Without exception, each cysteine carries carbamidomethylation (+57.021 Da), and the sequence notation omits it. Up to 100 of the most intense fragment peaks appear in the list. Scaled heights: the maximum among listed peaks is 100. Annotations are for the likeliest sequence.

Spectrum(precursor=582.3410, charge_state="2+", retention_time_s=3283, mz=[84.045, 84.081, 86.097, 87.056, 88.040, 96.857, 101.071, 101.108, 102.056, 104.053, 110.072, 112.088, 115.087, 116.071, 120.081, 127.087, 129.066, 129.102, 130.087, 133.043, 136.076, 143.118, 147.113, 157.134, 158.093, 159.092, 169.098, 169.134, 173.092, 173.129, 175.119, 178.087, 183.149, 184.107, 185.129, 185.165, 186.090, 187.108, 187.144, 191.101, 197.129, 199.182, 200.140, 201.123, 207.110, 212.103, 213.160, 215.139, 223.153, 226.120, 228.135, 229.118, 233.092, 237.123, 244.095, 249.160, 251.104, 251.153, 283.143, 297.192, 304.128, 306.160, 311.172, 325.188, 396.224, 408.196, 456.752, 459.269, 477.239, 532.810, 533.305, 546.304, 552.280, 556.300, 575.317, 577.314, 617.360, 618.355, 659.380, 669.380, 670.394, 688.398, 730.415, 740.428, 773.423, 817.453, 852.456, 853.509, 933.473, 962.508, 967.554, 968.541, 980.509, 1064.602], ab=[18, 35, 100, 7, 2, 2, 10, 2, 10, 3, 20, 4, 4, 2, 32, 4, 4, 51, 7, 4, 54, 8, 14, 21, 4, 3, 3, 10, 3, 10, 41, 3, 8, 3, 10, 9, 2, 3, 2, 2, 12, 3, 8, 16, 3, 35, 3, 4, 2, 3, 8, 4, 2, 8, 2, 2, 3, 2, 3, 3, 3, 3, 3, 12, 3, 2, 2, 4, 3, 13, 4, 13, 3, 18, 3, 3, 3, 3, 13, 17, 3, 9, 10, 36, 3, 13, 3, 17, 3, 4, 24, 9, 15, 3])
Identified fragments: 86.097 is L/I immonium, 87.056 is N immonium, 104.053 is M immonium, 110.072 is H immonium, 112.088 is R-NH3 immonium, 158.093 is y1-NH3, 169.134 is a2, 175.119 is y1, 197.129 is b2, 306.160 is y2, 311.172 is b3, 325.188 is PNI internal, 396.224 is PNIA internal, 532.810 is y9 2+, 556.300 is y4, 669.380 is y5, 740.428 is y6, 853.509 is y7, 967.554 is y8, 1064.602 is y9
Match: VPNIAIHLMR 99%
Calculated mass: 1162.6645 Da | Precursor mass error: +2.5 ppm | Taxon: Dreissena polymorpha

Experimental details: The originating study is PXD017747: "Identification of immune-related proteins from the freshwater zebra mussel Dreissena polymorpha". Origin (species): Dreissena polymorpha. Enzyme used for proteolysis: trypsin. Source instrument: Q Exactive HF.